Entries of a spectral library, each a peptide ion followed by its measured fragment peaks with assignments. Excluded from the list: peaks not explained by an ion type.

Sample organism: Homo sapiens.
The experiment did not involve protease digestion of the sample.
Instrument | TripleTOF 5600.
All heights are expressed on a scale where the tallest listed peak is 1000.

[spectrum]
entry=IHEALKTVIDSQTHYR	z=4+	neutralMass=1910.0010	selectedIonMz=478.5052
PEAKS
110.07 : 148 Imm-H
173.13 : 90 int. TV-CO
175.12 : 45 y1
201.12 : 75 int. TV
223.15 : 42 a2
239.11 : 62 int. TH
251.15 : 203 b2
267.11 : 100 int. HE
320.13 : 81 int. HEA-H2O
338.14 : 73 int. HEA
338.18 : 118 y2
380.19 : 100 b3
451.23 : 173 b4
475.24 : 139 y3
564.32 : 132 b5
576.29 : 186 y4
692.42 : 44 b6
704.34 : 52 y5
791.38 : 179 y6
888.39 : 91 y7-H2O
899.47 : 43 y15^2
906.41 : 357 y7
1019.48 : 290 y8
1118.56 : 112 y9
1219.58 : 77 y10
1642.85 : 73 y14-H2O
1660.88 : 99 y14
1911.01 : 1000 precursor
Confidence in the match: 0.99